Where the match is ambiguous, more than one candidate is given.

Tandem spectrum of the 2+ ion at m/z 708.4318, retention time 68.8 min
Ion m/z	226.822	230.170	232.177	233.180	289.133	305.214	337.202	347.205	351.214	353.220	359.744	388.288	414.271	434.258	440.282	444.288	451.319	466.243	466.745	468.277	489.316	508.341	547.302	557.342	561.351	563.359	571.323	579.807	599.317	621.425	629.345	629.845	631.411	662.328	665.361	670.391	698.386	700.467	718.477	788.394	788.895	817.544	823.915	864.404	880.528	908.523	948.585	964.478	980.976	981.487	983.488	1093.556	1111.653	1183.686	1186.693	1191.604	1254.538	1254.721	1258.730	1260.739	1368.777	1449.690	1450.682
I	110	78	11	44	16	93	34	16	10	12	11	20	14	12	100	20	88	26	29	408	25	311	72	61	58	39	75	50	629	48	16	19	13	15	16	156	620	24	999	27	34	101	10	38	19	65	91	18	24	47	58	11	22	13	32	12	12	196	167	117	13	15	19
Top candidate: [+304.2071]-YMVPIGK[+304.2071]
Reliability: 0.99
Other possibilities: none found
Modifications: a TMTpro tag on the N-terminus and a TMTpro tag on K7 | Molecular formula: C54[13C]14H112N10[15N]4O15S | Error: -0.9 ppm | Matched intensity: 69% | Protein's organism: Bdellovibrio bacteriovorus | Measured neutral mass: 1414.849 Da
Peak labels:
  305.21 tag ion
  359.74 y4^2
  440.28 a1
  451.32 y1
  468.28 b1
  508.34 y2
  571.32 a2
  599.32 b2
  621.43 y3
  670.39 a3
  698.39 b3
  700.47 y4-H2O
  718.48 y4
  817.54 y5
  880.53 a5
  908.52 b5
  948.59 y6

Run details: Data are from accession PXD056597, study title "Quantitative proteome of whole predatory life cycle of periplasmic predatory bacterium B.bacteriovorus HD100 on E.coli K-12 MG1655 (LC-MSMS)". Taxon: Bdellovibrio bacteriovorus HD100. Sample details: strain: HD100 and K-12 MG1655; material: cell pellet; genotype: wild type; medium: Ca/HEPES buffer. The protease used was trypsin. The instrument used was Orbitrap Fusion Lumos.